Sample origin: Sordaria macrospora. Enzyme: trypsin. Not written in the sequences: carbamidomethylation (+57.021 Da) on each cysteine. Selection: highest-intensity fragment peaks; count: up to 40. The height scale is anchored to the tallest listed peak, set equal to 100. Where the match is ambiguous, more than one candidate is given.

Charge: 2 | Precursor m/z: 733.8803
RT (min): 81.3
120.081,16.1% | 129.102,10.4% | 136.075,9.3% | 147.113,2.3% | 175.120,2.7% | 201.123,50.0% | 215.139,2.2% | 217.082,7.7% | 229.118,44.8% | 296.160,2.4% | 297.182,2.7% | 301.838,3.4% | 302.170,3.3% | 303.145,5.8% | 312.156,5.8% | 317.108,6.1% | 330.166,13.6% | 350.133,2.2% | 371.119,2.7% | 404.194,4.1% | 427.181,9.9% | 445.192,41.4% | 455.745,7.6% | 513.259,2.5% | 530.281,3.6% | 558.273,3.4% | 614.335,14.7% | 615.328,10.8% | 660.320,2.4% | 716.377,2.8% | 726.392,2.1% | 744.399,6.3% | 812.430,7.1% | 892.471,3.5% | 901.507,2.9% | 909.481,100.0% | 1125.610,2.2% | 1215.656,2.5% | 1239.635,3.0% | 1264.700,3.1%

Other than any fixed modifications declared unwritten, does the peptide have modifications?
Modifications to report: none.

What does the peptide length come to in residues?
13 amino acid residues.

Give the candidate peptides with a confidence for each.
DITDLPPTPITHF
Estimated confidence: very high

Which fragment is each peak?
303.145 y2; 404.194 y3; 614.335 y5; 812.430 y7; 909.481 y8; 229.118 b2; 330.166 b3; 445.192 b4; 558.273 b5; 312.156 b3-H2O; 427.181 b4-H2O; 201.123 a2; 302.170 a3; 530.281 a5; 215.139 internal IT; 217.082 internal TD; 296.160 internal PPT; 120.081 immonium F